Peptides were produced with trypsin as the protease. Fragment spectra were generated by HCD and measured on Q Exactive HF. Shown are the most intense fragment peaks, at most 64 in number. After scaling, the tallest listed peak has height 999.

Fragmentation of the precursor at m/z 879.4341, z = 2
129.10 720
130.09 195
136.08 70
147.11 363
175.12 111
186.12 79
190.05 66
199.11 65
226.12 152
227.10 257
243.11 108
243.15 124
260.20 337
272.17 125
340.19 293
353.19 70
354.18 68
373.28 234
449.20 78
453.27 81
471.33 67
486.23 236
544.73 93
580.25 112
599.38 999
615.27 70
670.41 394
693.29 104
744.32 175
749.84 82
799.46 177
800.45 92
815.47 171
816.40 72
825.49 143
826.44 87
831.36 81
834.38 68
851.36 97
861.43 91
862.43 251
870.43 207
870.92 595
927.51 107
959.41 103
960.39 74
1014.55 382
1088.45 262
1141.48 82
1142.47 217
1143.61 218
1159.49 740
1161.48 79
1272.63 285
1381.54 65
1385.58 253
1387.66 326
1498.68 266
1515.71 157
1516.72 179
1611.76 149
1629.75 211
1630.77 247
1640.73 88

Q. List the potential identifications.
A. KNQDEESQEAPELLK
Reliability: high, 99%
Also possible: -

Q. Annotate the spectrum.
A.
129.10 → y1-18
130.09 → y1-17
147.11 → y1
199.11 → internal PE-28
226.12 → b2-17
227.10 → internal PE
243.11 → internal NQ
243.15 → b2
260.20 → y2
340.19 → internal PEL
353.19 → b3-18
354.18 → b3-17
373.28 → y3
453.27 → internal PELL
486.23 → b4
544.73 → b9^2+
580.25 → b10^2+
599.38 → y5
615.27 → b5
670.41 → y6
693.29 → b12^2+
744.32 → b6
749.84 → b13^2+
799.46 → y7
831.36 → b7
870.43 → precursor-18^2+
870.92 → precursor-17^2+
927.51 → y8
959.41 → b8
1014.55 → y9
1088.45 → b9
1141.48 → b10-18
1142.47 → b10-17
1143.61 → y10
1159.49 → b10
1272.63 → y11
1385.58 → b12
1387.66 → y12
1498.68 → b13
1515.71 → y13
1516.72 → y13 isotope
1611.76 → b14
1629.75 → y14

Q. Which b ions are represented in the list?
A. b2, b4, b5, b6, b7, b8, b9, b10, b12, b13 and b14.

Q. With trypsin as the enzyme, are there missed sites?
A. 1 in total, after K1.

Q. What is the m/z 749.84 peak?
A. What appears at m/z 749.84 is b13^2+, namely the first 13 residues (KNQDEESQEAPEL), charge 2+.